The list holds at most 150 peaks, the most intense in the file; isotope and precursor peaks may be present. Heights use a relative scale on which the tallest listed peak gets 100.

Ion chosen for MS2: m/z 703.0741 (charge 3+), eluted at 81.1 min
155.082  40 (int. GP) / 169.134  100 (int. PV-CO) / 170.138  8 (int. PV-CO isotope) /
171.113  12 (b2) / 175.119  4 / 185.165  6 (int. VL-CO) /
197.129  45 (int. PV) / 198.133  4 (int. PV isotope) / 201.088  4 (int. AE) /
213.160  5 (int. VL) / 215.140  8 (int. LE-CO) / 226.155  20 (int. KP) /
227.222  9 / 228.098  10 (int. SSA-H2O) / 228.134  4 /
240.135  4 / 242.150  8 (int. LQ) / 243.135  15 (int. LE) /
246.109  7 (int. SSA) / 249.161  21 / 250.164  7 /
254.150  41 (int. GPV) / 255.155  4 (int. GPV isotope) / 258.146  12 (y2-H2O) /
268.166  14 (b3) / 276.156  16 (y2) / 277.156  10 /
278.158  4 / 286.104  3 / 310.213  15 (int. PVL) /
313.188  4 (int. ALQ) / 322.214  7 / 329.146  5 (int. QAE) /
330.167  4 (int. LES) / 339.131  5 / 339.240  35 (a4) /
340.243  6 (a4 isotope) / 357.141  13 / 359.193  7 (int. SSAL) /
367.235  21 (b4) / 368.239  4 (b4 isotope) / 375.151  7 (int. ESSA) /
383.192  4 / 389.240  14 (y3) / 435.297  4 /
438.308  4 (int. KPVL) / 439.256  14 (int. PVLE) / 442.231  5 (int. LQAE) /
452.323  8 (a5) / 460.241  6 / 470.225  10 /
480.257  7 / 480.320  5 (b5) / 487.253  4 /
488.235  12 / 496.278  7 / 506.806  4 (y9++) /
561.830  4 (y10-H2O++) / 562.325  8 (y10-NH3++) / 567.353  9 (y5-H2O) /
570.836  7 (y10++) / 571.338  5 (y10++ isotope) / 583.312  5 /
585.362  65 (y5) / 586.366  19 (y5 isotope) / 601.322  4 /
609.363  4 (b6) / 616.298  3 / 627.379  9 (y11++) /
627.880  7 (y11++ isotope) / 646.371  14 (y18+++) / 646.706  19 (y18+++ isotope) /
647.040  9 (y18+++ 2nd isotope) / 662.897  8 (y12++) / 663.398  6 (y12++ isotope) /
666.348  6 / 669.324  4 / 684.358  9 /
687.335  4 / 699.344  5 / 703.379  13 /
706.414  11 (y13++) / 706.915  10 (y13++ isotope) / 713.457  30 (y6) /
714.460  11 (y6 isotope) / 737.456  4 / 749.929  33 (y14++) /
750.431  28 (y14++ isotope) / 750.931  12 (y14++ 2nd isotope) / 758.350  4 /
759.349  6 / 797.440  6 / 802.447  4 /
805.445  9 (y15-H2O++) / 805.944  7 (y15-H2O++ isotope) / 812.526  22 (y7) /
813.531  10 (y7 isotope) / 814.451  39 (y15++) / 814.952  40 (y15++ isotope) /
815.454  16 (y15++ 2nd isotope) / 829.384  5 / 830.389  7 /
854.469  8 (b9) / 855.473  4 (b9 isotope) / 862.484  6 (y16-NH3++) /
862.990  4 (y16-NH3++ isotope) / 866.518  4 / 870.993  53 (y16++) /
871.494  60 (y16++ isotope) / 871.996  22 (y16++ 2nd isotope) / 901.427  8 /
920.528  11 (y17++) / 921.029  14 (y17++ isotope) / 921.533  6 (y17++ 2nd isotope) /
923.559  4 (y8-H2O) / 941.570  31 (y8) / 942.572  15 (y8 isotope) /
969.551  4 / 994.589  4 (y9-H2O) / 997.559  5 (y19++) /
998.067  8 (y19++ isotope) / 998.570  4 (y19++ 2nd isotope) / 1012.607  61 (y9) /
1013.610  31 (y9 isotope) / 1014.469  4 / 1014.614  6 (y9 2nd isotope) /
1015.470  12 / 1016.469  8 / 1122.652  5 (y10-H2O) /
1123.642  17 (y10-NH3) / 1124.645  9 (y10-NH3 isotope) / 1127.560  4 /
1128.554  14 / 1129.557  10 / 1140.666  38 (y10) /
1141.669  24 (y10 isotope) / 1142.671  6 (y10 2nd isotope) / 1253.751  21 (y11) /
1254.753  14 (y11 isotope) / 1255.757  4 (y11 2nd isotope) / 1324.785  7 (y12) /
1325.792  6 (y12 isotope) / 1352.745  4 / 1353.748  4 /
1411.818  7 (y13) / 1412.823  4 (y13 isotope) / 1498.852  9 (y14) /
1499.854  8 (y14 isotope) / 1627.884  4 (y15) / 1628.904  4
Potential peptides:
1) IGPVLESSALQAEVKPVLEK 99%
Modified residues: none | Molecular formula: C95H163N23O30 | Intensity explained: 83% | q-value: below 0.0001 | Residues the ladder does not order: P16-V17, E19-K20
Apparently also in the isolation window: YILNAAYDTGFR, 2+, precursor 702.35. Ions: 175.12 = y1 | 277.16 = b2 | 480.26 = y4 | 758.35 = y6 | 829.38 = y7 | 1014.47 = y9

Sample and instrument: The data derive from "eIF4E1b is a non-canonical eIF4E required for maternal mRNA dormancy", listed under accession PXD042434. The sample originates from Danio rerio. Enzymatic digestion was performed using trypsin. MS2 fragmentation method: HCD.